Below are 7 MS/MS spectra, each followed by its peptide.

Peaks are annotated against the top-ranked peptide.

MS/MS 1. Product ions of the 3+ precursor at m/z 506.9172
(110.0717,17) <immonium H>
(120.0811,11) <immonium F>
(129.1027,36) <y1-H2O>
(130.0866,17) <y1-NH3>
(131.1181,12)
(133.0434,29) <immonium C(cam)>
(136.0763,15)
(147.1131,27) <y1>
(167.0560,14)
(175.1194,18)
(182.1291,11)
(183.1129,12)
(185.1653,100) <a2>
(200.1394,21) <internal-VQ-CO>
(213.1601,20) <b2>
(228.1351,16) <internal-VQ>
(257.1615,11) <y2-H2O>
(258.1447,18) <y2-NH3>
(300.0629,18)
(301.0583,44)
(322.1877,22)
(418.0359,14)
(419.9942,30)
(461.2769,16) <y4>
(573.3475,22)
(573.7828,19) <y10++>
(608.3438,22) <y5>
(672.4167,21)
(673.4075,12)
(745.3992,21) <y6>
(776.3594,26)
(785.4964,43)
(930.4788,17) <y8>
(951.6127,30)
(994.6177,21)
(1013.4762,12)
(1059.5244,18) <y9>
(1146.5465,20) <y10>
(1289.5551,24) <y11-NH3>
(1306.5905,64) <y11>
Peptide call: VLC[Carbamidomethyl]SENAHFSVQK (0.99)
PTMs: carbamidomethylation on C3; Cleavages seen: 8 of 12; Order not fixed by the main ion series: V1-L2, N6-A7, S10-Q12

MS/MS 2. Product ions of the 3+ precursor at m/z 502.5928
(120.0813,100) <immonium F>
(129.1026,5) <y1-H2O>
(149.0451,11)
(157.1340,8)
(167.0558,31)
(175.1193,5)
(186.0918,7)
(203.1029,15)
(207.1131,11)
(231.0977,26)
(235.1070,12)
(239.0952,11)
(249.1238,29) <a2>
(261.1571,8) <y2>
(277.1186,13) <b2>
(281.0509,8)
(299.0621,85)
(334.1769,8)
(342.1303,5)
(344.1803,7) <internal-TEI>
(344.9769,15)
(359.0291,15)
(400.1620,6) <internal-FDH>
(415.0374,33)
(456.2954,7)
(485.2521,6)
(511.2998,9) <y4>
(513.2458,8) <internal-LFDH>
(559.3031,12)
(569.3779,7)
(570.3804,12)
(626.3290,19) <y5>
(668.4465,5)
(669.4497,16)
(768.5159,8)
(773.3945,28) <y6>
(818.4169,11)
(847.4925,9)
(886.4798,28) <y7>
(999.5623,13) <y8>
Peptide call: FETEILFDHINK (0.99)
PTMs: none; Cleavages seen: 7 of 11; Order not fixed by the main ion series: F1-E2, T3-E4, H9-I10, N11-K12

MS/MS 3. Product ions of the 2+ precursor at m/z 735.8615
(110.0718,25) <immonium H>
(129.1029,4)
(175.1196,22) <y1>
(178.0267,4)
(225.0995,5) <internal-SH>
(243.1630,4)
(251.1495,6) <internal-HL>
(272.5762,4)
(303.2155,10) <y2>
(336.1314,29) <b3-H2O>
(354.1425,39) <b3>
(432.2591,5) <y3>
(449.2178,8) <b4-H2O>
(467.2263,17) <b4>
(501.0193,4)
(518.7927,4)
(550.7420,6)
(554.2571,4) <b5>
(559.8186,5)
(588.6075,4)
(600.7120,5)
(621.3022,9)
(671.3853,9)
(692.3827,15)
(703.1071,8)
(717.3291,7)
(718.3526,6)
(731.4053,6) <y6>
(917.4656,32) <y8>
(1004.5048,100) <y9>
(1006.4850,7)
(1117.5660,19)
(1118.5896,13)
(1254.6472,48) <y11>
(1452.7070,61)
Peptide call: ESHLSGEAEVEKR (0.99)
PTMs: none; Cleavages seen: 8 of 12; Order not fixed by the main ion series: E1-S2, G6-E7, A8-V10

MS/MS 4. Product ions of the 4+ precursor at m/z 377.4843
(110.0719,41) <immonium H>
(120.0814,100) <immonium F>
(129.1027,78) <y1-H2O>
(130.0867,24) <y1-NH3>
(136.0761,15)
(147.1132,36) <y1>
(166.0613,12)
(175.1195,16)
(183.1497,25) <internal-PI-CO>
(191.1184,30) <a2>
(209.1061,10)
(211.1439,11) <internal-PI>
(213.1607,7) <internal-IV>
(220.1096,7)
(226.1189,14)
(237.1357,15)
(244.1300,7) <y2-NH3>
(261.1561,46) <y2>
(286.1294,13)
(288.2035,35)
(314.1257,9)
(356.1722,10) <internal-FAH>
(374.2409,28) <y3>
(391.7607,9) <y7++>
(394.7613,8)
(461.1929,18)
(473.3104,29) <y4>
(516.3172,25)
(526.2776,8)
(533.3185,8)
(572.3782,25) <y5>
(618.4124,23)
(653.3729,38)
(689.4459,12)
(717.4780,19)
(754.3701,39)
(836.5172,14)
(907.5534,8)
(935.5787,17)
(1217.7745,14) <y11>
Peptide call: AFAHGLKPIVVINK (0.99)
PTMs: none; Cleavages seen: 7 of 13; Order not fixed by the main ion series: A1-A3, H4-K7, P8-I9

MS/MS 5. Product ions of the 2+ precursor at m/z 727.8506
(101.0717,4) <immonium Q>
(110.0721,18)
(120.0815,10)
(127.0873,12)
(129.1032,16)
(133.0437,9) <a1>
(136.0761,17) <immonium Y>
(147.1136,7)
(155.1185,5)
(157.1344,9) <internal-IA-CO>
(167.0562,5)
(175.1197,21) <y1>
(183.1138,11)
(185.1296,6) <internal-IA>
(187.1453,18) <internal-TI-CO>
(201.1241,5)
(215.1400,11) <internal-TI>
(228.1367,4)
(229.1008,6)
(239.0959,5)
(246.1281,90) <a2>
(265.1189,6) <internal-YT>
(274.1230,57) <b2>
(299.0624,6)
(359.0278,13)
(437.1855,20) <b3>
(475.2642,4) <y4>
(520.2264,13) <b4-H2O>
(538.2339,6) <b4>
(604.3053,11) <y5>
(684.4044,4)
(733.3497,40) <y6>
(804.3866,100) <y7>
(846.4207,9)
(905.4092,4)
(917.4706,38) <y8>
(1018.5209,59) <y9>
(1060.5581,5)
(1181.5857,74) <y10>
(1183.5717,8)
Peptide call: C[Carbamidomethyl]LYTIAEEQATR (0.99)
PTMs: carbamidomethylation on C1; Cleavages seen: 8 of 11; Order not fixed by the main ion series: C1-L2, Q9-T11

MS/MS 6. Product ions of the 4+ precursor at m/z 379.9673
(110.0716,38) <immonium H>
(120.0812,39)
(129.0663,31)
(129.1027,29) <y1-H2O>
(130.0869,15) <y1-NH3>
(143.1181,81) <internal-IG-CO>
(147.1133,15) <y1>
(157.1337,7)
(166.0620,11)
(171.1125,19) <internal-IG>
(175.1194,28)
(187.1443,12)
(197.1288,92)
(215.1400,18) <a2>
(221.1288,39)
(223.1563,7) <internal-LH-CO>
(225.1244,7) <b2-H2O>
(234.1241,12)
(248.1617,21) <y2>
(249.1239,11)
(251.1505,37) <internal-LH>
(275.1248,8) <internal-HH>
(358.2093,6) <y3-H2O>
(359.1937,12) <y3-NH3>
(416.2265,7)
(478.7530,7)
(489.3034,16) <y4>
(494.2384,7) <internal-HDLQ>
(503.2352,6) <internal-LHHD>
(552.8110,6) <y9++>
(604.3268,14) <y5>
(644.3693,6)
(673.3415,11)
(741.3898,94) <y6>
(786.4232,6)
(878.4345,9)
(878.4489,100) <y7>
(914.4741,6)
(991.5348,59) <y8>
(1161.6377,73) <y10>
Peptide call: EIIGILHHDLQTK (0.99)
PTMs: none; Cleavages seen: 9 of 12; Order not fixed by the main ion series: E1-I3, L10-Q11

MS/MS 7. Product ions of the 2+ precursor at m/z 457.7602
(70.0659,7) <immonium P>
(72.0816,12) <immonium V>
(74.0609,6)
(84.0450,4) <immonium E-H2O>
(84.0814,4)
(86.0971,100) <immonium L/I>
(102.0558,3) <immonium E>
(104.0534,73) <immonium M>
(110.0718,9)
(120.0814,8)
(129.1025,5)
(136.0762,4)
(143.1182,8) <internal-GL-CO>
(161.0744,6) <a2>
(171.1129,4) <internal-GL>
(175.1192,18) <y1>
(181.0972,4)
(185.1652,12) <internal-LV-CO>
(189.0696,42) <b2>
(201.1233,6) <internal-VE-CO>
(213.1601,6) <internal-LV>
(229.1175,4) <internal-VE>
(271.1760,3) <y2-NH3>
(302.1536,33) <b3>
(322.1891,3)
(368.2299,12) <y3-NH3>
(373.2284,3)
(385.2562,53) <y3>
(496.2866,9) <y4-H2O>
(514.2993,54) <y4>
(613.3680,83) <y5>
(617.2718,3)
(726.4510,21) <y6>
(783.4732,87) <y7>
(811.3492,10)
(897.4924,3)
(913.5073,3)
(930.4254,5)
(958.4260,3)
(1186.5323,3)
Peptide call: MGLVEPLR (0.99)
PTMs: none; Cleavages seen: 6 of 7; Order not fixed by the main ion series: P6-L7

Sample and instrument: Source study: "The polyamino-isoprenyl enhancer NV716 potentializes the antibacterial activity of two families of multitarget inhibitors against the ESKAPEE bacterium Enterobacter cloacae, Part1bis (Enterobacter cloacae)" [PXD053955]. Origin (species): Enterobacter cloacae. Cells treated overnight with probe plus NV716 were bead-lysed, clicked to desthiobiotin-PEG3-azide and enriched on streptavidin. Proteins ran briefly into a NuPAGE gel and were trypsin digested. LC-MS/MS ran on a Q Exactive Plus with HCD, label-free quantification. Cleavage enzyme: trypsin. Mass spectrometer: Q Exactive Plus. Multiply charged fragments may be listed at their singly charged m/z, since the data were charge-deconvoluted.